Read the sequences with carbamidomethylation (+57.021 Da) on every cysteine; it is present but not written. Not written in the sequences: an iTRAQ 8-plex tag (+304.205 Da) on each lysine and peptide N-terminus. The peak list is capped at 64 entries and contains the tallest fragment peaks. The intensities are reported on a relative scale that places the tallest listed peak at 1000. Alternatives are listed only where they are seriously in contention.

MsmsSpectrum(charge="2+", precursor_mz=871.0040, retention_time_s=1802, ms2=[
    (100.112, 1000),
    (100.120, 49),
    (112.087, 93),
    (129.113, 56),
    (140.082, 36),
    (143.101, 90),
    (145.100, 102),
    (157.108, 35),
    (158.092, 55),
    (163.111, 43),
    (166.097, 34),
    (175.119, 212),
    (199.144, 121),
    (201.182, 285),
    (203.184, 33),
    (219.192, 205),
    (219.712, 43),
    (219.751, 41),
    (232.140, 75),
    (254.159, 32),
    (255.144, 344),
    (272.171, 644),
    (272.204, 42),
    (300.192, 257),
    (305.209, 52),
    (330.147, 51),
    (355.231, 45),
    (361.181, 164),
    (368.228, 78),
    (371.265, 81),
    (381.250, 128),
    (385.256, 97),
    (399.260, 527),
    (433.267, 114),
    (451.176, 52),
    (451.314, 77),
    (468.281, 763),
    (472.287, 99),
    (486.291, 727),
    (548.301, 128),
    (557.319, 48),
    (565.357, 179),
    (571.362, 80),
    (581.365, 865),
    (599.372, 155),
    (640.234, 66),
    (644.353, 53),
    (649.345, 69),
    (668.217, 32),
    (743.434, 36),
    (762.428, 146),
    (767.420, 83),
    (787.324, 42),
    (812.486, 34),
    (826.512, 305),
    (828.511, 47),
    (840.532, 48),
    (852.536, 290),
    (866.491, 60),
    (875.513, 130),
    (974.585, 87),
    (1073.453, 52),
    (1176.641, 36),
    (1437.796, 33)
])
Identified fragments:
* 451.31 = y1 +K
* 565.36 = y2 +N
* 767.42 = y4 +SN[Deamidated]
* 866.49 = y5 +V
* 433.27 = b1 +Q
* 548.30 = b2 +D
* 649.35 = b3 +T
* 762.43 = b4 +L
* 875.51 = b5 +I
* 974.59 = b6 +V
* 1176.64 = b8 +SN[Deamidated]
Matches: {"QDTLIVSN[Deamidated]NK": "high, 85%", "something else": "very low, 15%"}
Modified residues: deamidation on N8 | Molecular formula: C61[13C]14H129N19[15N]2O25 | Theoretical neutral mass: 1739.9879 Da | Bond coverage: 8 of 9 | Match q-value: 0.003 | Protein: FACT complex subunit (C7M84_018023, A0A3R7P8T5) | Position in protein: 639-648 | Organism: Penaeus vannamei

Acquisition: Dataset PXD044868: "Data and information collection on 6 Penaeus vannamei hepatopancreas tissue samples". The sample derives from Penaeus vannamei. Sample details: material: hepatopancreas; treatment: white spot syndrome virus infection; time: 12 h post infection. For digestion, trypsin was used. Spectra from Q Exactive HF.